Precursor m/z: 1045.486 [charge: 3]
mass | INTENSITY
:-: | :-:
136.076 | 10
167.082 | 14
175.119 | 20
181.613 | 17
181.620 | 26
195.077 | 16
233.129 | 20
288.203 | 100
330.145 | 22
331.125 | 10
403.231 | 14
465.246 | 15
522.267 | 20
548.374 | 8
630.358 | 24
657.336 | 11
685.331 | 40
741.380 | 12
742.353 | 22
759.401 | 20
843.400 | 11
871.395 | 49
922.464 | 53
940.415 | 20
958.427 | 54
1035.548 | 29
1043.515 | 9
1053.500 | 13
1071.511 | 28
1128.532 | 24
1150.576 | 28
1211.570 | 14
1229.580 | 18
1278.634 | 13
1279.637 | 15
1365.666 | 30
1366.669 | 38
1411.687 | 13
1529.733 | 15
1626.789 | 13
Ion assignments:
- y1, 175.119
- y2, 288.203
- y3, 403.231
- y5, 630.358
- y6, 759.401
- y7, 922.464
- y8, 1035.548
- y9, 1150.576
- y10, 1278.634
- y11, 1365.666
- b1, 465.246
- b2, 522.267
- b3, 685.331
- b4, 742.353
- b5, 871.395
- b6, 958.427
- b7, 1071.511
- b8, 1128.532
- b9, 1229.580
- b6-H2O, 940.415
- b7-H2O, 1053.500
- b9-H2O, 1211.570
- b11-H3PO4, 1411.687
- a3, 657.336
- a5, 843.400
- a7, 1043.515
- SQD internal, 331.125
- imm. Y, 136.076
- y10 isotope, 1279.637
- y11 isotope, 1366.669
Top hit: (tmtpro)-C(cam)GYGESLGTLS(ph)PYSQDIYENLDLR 95%
Theoretical neutral mass: 3133.4276 Da
Matched intensity: 83%
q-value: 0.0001
Protein: Actin-binding LIM protein 3 (Ablim3, Q69ZX8)
Location: 344-367
Organism: Mus musculus

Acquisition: Sample: Mus musculus. Experimental condition: strain: C57BL/6J; material: substantia nigra; extract: phosphopeptide enrichment (Fe-NTA); method: TMTpro multiplex, Orbitrap LC-MS/MS; mixed conditions: alpha-synuclein monomer or preformed fibril injection, normoxia (21% oxygen) or hypoxia (11% oxygen). Protease for the digest: trypsin. Fragmentation mode: HCD.